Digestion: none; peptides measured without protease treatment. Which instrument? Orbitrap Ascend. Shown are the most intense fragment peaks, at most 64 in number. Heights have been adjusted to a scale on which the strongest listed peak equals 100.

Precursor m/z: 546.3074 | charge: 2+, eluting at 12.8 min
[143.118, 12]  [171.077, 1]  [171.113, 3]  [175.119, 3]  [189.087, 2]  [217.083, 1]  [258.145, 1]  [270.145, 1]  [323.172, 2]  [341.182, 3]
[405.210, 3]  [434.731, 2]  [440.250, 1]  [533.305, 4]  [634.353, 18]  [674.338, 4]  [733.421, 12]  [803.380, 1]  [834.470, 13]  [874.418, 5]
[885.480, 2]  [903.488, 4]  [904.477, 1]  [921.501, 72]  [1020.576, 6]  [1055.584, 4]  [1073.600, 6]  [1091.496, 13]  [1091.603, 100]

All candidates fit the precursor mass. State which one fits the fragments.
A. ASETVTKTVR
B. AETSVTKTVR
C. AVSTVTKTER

Answer: C
Matched fragment ions of the b and y series: 2 for A, 2 for B and 10 for C.

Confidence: 0.99
Fragment matches: a2 = 143.118; int(ST-H2O) = 171.077; b2 = 171.113; y1 = 175.119; int(ST) = 189.087; b3 = 258.145; b4-H2O = 341.182; y3 = 405.210; b5-H2O = 440.250; y4 = 533.305; y5 = 634.353; y6 = 733.421; y7 = 834.470; y8-H2O = 903.488; y8-NH3 = 904.477; y8 = 921.501; y9 = 1020.576; precursor = 1091.603